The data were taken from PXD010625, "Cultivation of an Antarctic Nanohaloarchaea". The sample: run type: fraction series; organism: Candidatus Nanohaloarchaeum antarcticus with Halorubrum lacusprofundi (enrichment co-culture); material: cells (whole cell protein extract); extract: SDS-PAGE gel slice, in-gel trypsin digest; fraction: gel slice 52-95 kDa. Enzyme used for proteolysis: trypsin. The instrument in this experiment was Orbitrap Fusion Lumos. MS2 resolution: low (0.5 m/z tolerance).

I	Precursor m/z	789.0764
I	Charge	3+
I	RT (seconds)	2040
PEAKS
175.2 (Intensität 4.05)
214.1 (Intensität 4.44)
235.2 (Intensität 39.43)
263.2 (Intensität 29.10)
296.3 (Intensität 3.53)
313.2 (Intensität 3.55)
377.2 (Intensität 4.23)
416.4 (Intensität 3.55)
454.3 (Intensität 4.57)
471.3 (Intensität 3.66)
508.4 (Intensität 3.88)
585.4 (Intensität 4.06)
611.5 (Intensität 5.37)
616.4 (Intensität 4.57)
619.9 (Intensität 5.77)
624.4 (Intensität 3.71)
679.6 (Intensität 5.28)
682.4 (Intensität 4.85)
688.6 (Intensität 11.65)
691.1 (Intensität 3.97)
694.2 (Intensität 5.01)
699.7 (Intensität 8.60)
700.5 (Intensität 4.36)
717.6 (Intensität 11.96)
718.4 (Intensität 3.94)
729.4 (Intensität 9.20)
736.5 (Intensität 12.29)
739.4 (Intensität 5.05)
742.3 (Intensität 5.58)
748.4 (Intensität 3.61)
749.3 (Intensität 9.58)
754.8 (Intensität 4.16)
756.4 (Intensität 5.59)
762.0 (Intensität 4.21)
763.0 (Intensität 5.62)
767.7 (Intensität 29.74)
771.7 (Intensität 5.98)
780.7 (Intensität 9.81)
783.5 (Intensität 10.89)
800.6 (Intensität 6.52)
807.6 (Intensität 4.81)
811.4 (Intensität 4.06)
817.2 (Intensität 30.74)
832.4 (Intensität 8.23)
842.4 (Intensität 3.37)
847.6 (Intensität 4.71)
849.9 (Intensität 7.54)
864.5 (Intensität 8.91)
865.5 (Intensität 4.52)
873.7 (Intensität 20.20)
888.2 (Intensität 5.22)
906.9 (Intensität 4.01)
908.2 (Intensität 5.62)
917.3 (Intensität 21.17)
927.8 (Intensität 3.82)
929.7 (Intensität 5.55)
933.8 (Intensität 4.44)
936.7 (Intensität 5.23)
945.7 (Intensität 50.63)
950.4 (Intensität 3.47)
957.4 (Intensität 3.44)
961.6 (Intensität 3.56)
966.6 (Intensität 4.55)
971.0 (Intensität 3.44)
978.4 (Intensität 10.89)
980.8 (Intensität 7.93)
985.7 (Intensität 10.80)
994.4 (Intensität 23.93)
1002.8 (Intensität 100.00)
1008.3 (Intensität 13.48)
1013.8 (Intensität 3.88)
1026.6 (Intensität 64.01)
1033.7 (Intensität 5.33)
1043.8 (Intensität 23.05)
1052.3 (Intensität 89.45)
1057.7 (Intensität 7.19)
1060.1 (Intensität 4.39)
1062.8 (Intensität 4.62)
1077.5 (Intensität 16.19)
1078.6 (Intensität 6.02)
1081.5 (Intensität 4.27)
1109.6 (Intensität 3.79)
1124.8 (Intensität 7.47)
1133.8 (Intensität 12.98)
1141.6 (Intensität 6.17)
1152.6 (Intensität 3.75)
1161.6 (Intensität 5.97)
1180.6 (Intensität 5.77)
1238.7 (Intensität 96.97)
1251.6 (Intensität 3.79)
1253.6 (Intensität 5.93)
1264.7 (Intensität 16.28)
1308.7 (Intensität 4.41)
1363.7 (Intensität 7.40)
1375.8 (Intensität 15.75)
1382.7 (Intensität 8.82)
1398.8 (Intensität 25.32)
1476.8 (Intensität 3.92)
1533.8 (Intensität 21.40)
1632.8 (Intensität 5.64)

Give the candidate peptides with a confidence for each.
VYVNGSLVGTHPDPEALAEQIR
Confidence in the match: confident
Next best: none close

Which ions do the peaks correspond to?
1002.8 [y19^2+], 1238.7 [y11], 1052.3 [y20^2+], 1026.6 [y9], 945.7 [y18^2+], 235.2 [a2], 817.2 [y15^2+], 767.7 [y14^2+], 263.2 [b2], 1533.8 [y14], 917.3 [y17^2+], 873.7 [y16^2+], 1375.8 [y12], 1133.8 [y21^2+], 688.6 [y12^2+], 729.4 [y6], 864.5 [y16-H2O^2+], 832.4 [b8], 800.6 [y7], 1141.6 [y10], 619.9 [y11^2+], 1632.8 [y15], 616.4 [y5], 175.2 [y1], 1476.8 [y13], 1109.6 [b11-H2O], 416.4 [y3]